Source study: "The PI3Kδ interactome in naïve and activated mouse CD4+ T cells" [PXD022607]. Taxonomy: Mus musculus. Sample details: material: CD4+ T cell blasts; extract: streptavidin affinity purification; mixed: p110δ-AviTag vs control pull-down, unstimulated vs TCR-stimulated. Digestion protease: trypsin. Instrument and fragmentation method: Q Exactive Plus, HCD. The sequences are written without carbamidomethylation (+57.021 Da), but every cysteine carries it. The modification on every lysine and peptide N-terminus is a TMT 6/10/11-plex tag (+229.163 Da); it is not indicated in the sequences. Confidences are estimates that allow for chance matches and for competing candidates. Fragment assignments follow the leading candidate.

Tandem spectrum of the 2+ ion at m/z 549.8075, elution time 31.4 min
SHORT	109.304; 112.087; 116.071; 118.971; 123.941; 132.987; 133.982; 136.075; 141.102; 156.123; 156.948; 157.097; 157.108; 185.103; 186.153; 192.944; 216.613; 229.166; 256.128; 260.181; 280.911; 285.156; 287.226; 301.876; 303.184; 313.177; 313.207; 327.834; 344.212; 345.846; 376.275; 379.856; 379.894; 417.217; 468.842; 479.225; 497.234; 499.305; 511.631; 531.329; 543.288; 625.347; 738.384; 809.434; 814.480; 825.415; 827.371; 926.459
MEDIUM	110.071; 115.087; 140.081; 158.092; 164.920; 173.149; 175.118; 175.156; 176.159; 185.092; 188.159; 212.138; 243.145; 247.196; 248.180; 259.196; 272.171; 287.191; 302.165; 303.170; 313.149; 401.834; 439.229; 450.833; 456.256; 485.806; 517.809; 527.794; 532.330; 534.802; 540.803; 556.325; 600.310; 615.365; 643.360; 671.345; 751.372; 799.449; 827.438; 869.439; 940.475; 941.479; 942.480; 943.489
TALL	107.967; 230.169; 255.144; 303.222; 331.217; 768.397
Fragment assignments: 112.087 imm R-17, 157.108 y1-18, 158.092 y1-17, 175.118 y1, 230.169 cleaved tag, 255.144 y2-17, 272.171 y2, 303.222 a1, 313.149 int PAGS, 331.217 b1, 439.229 y4-17, 456.256 y4, 497.234 int PAGSPS, 499.305 b3, 540.803 precursor-18^2, 543.288 y5, 556.325 b4, 600.310 y6, 615.365 a5, 625.347 b5-18, 643.360 b5, 671.345 y7, 751.372 y8-17, 768.397 y8, 799.449 a7, 809.434 b7-18, 827.438 b7
Suggested sequence: TPAGSPSPR, probability 0.99
Formula: C44[13C]4H80N13[15N]O15; Calculated monoisotopic mass: 1097.6032 Da; Source protein: Ubiquitin carboxyl-terminal hydrolase 36 (Usp36, B1AQJ2); Organism: Mus musculus; Measured neutral mass: 1097.600 Da; Order not shown by the fragments: P6-S7